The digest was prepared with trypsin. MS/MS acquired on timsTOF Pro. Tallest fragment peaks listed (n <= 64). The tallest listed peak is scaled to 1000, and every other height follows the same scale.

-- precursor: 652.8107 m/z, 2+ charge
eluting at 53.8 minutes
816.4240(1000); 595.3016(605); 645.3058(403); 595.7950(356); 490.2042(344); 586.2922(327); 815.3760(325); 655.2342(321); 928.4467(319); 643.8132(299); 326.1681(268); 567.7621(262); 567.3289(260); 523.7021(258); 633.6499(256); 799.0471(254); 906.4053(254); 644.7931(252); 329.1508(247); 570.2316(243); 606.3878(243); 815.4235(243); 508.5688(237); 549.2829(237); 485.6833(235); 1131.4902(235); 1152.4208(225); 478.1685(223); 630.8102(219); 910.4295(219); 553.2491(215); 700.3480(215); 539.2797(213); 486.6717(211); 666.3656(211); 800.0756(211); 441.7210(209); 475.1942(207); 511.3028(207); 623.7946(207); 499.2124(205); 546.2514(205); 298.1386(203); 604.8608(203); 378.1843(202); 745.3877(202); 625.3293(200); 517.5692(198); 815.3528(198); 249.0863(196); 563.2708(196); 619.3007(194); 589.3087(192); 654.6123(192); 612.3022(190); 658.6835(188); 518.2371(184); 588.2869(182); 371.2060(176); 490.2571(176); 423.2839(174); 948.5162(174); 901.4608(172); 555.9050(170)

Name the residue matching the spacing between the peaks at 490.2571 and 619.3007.
A residue mass of 129.0426, that of glutamate (E), matches the observed gap of 129.0436.

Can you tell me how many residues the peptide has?
A total of 11 residues.

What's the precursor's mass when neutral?
From (m/z − 1.00728) × 2 we get 1303.607 Da.

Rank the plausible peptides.
DMSRPVELSDR - 0.98

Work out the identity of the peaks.
y10²⁺ 595.3016; b4 490.2042; y10-H2O²⁺ 586.2922; b7 815.3760; b8 928.4467; precursor-H2O²⁺ 643.8132; int PVE 326.1681; b5-NH3 570.2316; y7 815.4235; b8-H2O 910.4295; y6-H2O 700.3480; y5 619.3007; y4 490.2571